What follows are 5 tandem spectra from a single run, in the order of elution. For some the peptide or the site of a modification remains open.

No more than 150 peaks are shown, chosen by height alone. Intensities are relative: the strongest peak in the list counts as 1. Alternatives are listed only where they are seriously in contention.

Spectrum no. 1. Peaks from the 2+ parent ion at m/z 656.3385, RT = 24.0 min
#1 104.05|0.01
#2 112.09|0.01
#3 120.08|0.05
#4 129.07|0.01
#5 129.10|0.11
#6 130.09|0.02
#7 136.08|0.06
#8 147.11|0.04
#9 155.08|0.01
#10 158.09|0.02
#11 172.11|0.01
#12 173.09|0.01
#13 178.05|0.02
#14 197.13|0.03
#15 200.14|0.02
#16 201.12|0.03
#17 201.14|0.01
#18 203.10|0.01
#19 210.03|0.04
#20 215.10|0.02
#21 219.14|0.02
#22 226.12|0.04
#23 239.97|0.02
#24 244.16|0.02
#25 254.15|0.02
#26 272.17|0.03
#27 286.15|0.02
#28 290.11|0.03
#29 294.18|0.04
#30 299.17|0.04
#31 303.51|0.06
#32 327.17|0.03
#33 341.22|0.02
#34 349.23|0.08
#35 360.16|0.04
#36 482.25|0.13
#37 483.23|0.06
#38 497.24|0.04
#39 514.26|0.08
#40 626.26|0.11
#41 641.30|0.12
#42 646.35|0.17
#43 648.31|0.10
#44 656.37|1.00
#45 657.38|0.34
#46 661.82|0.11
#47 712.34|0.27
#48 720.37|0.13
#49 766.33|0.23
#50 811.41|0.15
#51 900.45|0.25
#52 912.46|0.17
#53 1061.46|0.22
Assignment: no reliable match

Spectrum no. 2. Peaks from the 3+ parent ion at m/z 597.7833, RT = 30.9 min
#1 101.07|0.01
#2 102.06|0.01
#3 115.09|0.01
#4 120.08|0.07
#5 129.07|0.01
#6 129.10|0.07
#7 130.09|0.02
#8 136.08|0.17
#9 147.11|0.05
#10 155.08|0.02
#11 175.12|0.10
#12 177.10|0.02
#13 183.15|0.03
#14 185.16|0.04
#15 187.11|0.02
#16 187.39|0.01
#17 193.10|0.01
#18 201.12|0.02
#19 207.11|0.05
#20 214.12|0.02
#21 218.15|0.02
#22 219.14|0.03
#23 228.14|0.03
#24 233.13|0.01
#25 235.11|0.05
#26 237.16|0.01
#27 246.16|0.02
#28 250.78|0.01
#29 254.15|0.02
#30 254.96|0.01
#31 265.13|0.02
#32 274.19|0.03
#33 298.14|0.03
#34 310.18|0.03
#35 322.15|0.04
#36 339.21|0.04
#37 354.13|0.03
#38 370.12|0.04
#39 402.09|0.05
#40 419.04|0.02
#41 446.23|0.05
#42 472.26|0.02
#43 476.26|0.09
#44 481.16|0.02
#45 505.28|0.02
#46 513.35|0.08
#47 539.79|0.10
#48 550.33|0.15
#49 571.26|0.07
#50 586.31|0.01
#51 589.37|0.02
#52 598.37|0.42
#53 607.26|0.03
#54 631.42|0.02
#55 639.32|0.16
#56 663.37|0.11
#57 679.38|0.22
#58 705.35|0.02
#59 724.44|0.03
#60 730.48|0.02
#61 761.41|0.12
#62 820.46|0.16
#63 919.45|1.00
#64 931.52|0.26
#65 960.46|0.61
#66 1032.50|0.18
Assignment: no reliable match

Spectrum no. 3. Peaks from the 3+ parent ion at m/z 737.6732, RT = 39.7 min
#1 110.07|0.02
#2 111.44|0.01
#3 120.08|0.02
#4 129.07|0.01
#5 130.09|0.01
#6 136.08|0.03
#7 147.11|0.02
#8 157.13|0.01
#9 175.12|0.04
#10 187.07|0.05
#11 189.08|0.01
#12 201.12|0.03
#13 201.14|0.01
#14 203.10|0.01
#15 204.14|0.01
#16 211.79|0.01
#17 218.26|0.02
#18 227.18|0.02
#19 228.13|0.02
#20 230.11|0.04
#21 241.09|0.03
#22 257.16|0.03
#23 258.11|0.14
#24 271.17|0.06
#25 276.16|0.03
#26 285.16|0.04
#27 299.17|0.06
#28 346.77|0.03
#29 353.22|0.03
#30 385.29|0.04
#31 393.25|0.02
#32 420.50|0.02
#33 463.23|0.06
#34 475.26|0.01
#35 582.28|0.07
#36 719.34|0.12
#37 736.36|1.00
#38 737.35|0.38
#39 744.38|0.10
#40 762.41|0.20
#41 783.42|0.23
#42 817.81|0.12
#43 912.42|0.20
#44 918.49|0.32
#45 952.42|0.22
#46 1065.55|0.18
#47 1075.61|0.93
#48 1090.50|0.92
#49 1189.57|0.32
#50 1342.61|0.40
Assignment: no reliable match

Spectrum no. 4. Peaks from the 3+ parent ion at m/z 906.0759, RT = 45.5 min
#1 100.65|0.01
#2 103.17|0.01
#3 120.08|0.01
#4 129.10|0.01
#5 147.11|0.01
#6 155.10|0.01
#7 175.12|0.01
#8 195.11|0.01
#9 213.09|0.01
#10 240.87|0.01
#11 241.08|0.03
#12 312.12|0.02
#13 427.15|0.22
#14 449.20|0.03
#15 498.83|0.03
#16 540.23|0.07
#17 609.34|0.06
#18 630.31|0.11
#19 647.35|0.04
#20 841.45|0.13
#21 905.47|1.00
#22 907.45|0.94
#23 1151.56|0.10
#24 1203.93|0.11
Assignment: no reliable match

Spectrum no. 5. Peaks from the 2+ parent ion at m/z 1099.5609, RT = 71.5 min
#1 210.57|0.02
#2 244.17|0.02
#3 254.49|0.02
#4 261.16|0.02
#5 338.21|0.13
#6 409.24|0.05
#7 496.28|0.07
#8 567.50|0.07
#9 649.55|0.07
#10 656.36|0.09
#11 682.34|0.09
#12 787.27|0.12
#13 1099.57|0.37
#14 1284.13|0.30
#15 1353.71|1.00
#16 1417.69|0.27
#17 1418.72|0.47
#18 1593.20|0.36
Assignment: (pyro)-QLLASGEVPGVHM(ox)YTLNLEK (prob. 90%)
Assigned peaks:
338.21 b3
409.24 b4
496.28 b5
682.34 b7
1099.57 p++
1353.71 y12-CH4SO
1417.69 y12

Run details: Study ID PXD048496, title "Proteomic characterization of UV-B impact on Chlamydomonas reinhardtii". Sample organism: Chlamydomonas reinhardtii. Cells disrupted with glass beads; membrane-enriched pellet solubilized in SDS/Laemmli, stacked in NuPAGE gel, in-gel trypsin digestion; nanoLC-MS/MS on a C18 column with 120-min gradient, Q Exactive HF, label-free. Sample conditions: material: cells, membrane-enriched pellet; treatment: UV-B; time: 16 h; medium: High Salt Medium. Protease: trypsin. Spectrometer: Q Exactive HF.